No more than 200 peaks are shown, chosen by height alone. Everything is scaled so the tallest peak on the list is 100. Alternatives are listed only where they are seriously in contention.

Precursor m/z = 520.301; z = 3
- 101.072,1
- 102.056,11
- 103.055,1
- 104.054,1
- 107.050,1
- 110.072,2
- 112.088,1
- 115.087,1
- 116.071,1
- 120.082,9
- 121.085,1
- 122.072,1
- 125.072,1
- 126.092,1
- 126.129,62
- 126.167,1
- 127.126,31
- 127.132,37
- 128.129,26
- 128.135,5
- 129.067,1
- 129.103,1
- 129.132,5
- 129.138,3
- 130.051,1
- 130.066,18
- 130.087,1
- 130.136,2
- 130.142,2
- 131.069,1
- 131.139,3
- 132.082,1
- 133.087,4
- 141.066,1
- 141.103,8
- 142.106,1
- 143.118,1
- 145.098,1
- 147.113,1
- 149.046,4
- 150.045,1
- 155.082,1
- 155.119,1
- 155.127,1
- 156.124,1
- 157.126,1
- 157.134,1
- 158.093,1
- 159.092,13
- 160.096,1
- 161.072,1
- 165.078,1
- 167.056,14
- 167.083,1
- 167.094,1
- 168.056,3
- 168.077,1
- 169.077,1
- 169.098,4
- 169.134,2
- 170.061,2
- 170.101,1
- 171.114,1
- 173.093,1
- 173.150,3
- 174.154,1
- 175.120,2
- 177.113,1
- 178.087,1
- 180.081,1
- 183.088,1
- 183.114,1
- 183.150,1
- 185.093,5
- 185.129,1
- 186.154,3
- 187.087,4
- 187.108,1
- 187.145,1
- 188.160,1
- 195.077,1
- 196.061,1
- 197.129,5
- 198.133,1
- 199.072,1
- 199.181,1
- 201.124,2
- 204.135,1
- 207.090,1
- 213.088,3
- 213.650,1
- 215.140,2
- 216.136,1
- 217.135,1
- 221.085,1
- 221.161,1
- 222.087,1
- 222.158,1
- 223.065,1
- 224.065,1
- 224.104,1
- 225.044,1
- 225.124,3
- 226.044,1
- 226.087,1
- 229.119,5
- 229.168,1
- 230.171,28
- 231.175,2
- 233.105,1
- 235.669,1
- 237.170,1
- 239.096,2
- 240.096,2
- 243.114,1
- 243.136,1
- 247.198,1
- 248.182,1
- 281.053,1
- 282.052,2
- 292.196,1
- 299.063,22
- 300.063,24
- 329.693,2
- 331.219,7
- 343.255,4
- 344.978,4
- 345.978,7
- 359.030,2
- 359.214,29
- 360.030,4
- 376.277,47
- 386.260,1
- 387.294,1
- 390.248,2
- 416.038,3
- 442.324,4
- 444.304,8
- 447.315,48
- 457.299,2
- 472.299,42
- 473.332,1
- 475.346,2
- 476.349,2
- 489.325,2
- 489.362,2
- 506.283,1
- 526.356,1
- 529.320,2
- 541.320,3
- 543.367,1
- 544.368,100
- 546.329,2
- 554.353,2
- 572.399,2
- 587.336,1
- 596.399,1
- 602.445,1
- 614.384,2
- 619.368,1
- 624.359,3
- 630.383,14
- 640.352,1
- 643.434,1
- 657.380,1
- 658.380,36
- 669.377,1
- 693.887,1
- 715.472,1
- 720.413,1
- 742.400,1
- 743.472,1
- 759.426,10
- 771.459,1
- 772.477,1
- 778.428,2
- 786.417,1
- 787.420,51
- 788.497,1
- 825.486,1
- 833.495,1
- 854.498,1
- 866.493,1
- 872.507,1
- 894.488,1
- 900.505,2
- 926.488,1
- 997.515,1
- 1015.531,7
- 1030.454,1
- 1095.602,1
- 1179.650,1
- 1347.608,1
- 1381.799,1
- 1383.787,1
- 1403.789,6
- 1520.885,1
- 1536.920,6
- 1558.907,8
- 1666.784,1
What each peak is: y1 +K[+229.1629] = 376.277, y2 +A = 447.315, y3 +P = 544.368, y5 +ID = 772.477, b1 +[+229.1629]-E = 359.214, b2 +L = 472.299, b3 +W = 658.380, b4 +E = 787.420, b5 +I = 900.505, b6 +D = 1015.531, y3-H2O = 526.356, b6-H2O = 997.515, a1 = 331.219, a2 = 444.304, a3 = 630.383, a4 = 759.426, a5 = 872.507, int(PA-CO) = 141.103, int(PA) = 169.098, int(DP-CO) = 185.093, int(ID-CO) = 201.124, int(DP) = 213.088, int(EI-CO) = 215.140, int(EI-H2O) = 225.124, int(ID) = 229.119, int(EI) = 243.136, imm(E) = 102.056, imm(W) = 159.092, tag ion = 230.171, reporter = 126.129, reporter = 127.126, reporter = 127.132, reporter = 128.129, reporter = 128.135, reporter = 129.132, reporter = 129.138, reporter = 130.136, reporter = 130.142, reporter = 131.139, int(PA-CO)+i = 142.106, imm(W)+i = 160.096, int(PA)+i = 170.101, tag ion+i = 231.175
Candidates:
* [+229.1629]-ELWEIDPAK[+229.1629] | 0.99
Calculated mass: 1557.8808 Da | Intensity explained: 70% | Cleavages seen: 8 of 8 | Protein's organism: Cupriavidus necator | Residues the ladder does not order: none

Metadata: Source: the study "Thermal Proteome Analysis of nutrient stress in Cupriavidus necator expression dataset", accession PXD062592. organism=Cupriavidus necator H16. The digesting enzyme was trypsin. MS/MS acquired on Q Exactive. Note that fragments of known charge are reported as if singly charged.